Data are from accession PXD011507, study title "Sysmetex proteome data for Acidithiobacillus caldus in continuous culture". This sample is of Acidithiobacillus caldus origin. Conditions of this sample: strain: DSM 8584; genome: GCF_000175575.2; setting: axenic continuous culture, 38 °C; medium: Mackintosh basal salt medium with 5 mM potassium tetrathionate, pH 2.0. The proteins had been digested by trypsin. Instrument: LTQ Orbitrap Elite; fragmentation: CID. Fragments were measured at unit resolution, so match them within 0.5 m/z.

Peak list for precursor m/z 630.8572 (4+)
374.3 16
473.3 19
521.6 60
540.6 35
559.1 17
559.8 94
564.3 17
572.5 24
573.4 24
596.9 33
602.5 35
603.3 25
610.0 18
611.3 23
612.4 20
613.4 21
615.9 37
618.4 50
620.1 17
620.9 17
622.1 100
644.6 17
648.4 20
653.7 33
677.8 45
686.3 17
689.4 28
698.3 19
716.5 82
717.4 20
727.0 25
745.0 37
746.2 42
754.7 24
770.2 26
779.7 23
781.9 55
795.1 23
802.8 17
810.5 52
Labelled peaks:
374.3: y3 +LNK
473.3: y4 +V
572.5: y5 +V
716.5: y7 +GS
653.7: b11++
689.4: b12++ +A
746.2: b13++ +N
521.6: b14+++ +A
540.6: b15+++ +G
602.5: b17+++ +GE
698.3: y7-H2O
717.4: y7 iso1
Top candidate: RAIEEPLRQIVANAGGEGSVVLNK
Match confidence: 0.99
Modifications: none | Elemental formula: C108H186N34O35 | Error: +7.0 ppm | Intensity explained: 32% | Bonds covered: 9 of 23 | Taxon: Acidithiobacillus caldus | Observed mass: 2519.400 Da | Stretches of unproven order: R1-V11, G16-E17, G18-S19, L22-K24